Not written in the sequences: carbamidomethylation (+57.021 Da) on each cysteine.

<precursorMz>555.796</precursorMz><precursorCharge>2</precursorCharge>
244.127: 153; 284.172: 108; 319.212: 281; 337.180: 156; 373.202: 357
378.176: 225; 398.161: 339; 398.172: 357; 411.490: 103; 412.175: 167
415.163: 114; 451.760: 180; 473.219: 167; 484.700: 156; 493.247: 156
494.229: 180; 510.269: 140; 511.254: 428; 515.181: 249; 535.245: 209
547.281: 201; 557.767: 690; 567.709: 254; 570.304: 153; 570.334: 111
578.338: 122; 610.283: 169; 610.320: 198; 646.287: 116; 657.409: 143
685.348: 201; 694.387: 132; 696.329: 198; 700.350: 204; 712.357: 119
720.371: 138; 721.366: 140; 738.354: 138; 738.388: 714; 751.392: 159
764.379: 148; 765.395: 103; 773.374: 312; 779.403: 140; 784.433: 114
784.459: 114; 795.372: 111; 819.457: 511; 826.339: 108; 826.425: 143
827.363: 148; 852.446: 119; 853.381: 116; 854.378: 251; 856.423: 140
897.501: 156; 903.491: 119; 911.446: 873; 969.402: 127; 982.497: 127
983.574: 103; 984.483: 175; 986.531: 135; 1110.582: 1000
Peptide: KAFYLDPEK
Est. probability: 99%
Modified residues: none | Calculated monoisotopic mass: 1109.5757 Da | Explained intensity: 31% | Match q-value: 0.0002 | Measured neutral mass: 1109.577 Da | Order taken from the database: L5-D6, P7-K9
Fragment ions: y3+ = 373.202, y6+ = 764.379, y7+ = 911.446, y8+ = 982.497, b4+ = 510.269, b6+ = 738.388, b4-NH3+ = 493.247, b6-H2O+ = 720.371, b6-NH3+ = 721.366, a3+ = 319.212, p-NH3++ = 547.281, p+ = 1110.582

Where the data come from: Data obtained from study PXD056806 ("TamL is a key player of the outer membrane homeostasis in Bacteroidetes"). The sample was taken from Flavobacterium johnsoniae. The sample: medium: CYE medium. Enzyme: trypsin. The instrument used was timsTOF Pro.